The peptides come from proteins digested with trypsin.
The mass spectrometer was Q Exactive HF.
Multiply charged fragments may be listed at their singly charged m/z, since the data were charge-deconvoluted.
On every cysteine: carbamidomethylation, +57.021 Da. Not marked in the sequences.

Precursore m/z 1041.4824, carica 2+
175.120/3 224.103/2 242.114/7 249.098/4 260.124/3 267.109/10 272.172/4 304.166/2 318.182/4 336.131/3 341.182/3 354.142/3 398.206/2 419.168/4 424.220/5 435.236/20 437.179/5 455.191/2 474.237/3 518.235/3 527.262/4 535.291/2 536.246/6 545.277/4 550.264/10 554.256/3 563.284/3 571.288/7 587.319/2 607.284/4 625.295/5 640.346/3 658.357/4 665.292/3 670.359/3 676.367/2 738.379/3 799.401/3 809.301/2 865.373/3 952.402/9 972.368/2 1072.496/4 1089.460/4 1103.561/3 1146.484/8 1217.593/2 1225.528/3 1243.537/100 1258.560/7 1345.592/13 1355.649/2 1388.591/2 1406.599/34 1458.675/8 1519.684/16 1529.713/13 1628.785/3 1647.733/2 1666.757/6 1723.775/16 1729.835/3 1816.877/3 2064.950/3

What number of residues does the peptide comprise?
19 amino acid residues.

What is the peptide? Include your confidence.
ASTVGFLYPGHSAEDDYPR (99%)

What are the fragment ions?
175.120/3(y1) 224.103/2(unassigned) 242.114/7(b3-H2O) 249.098/4(unassigned) 260.124/3(b3) 267.109/10(unassigned) 272.172/4(y2) 304.166/2(int. VGF) 318.182/4(int. GFL) 336.131/3(unassigned) 341.182/3(b4-H2O) 354.142/3(unassigned) 398.206/2(b5-H2O) 419.168/4(unassigned) 424.220/5(unassigned) 435.236/20(y3) 437.179/5(unassigned) 455.191/2(unassigned) 474.237/3(unassigned) 518.235/3(unassigned) 527.262/4(unassigned) 535.291/2(a6) 536.246/6(unassigned) 545.277/4(b6-H2O) 550.264/10(y4) 554.256/3(unassigned) 563.284/3(b6) 571.288/7(unassigned) 587.319/2(unassigned) 607.284/4(unassigned) 625.295/5(unassigned) 640.346/3(unassigned) 658.357/4(b7-H2O) 665.292/3(y5) 670.359/3(unassigned) 676.367/2(b7) 738.379/3(unassigned) 799.401/3(unassigned) 809.301/2(unassigned) 865.373/3(y7) 952.402/9(y8) 972.368/2(unassigned) 1072.496/4(unassigned) 1089.460/4(y9) 1103.561/3(unassigned) 1146.484/8(y10) 1217.593/2(b12) 1225.528/3(y11-H2O) 1243.537/100(y11) 1258.560/7(unassigned) 1345.592/13(unassigned) 1355.649/2(unassigned) 1388.591/2(y12-H2O) 1406.599/34(y12) 1458.675/8(unassigned) 1519.684/16(y13) 1529.713/13(unassigned) 1628.785/3(unassigned) 1647.733/2(b16) 1666.757/6(y14) 1723.775/16(y15) 1729.835/3(unassigned) 1816.877/3(unassigned) 2064.950/3(unassigned)

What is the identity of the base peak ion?
You are looking at y11 at m/z 1243.537, which corresponds to the last 11 residues (PGHSAEDDYPR), charge 1+.

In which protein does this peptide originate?
Arylmalonate decarboxylase (SRIMR7_26085, A0ABY3Z644), residues 2 to 20.